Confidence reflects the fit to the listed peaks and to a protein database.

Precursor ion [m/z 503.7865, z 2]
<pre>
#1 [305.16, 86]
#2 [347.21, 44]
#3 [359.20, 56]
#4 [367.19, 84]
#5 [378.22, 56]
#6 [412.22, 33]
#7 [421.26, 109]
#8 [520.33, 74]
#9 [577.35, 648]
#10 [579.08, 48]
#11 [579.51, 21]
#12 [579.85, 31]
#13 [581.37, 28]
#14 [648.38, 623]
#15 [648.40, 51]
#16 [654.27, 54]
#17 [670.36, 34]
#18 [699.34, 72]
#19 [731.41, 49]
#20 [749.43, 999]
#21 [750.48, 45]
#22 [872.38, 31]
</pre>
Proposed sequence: GSITAGVFVR
Match probability: 99%
Modified residues: none | Calculated mass: 1005.5607 Da | Precursor mass error: -2.3 ppm | Cleavages seen: 5 of 9 | Source protein: Outer membrane receptor for ferrienterochelin and colicins (SAMN05444388_103236, A0A1M5KW87) | Protein positions: 587-596 | Organism: Flavobacterium johnsoniae | Precursor neutral mass: 1005.558 Da | Stretches of unproven order: G1-I3, F8-R10
Ions assigned: 359.20 b_4+, 412.22 b_5-H2O+, 421.26 y_3+, 520.33 y_4+, 577.35 y_5+, 648.38 y_6+, 731.41 y_7-H2O+, 749.43 y_7+

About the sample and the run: Taxon: Flavobacterium johnsoniae. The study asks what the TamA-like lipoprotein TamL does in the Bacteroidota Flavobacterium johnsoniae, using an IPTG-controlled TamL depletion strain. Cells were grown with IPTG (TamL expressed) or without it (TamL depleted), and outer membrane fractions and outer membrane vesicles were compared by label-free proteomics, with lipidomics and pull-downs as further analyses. Sample details: medium: CYE medium. Proteolysis: trypsin. Measured on timsTOF Pro.